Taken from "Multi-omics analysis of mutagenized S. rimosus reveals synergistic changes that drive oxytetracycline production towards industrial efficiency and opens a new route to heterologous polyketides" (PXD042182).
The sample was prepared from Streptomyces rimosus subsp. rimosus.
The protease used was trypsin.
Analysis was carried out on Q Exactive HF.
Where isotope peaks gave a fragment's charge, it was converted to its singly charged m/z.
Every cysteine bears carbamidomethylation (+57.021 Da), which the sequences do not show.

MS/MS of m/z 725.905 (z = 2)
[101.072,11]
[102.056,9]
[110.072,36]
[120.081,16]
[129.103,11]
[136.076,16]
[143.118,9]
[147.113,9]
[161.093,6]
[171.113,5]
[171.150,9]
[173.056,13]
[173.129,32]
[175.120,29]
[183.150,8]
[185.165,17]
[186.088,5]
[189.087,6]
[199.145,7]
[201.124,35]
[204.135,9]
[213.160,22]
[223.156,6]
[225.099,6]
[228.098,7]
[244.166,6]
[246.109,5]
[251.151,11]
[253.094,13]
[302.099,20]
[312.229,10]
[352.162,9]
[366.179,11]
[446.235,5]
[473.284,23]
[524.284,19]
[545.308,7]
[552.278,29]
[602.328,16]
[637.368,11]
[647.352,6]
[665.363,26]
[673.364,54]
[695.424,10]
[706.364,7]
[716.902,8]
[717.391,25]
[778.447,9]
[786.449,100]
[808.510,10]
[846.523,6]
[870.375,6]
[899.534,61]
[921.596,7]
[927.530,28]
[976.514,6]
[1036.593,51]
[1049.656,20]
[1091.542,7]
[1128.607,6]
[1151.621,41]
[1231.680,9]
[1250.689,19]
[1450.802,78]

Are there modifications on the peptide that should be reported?
No, none.

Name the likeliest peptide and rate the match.
SLVDHLLAEGAAVR - near certain

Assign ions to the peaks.
* 175.120 = y_1
* 473.284 = y_5
* 602.328 = y_6
* 673.364 = y_7
* 786.449 = y_8
* 899.534 = y_9
* 1036.593 = y_10
* 1151.621 = y_11
* 1250.689 = y_12
* 201.124 = b_2
* 552.278 = b_5
* 665.363 = b_6
* 778.447 = b_7
* 647.352 = b_6-H2O
* 173.129 = a_2
* 524.284 = a_5
* 637.368 = a_6
* 716.902 = prec-H2O++
* 717.391 = prec-NH3++
* 1450.802 = prec
* 143.118 = internal AV-CO
* 171.113 = internal AV
* 185.165 = internal LV-CO
* 213.160 = internal LV
* 223.156 = internal HL-CO
* 225.099 = internal DH-CO
* 251.151 = internal HL
* 253.094 = internal DH
* 352.162 = internal VDH
* 366.179 = internal DHL
* 102.056 = Imm-E
* 110.072 = Imm-H

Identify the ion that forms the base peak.
The peak at m/z 786.449 is the ion y_8, which here means the last 8 residues (LAEGAAVR), charge 1+.

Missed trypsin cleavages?
No.

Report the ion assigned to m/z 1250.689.
m/z: 1250.689 | Ion: y_12 | Description: the last 12 residues (VDHLLAEGAAVR), charge 1+

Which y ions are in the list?
y1, y5, y6, y7, y8, y9, y10, y11 and y12.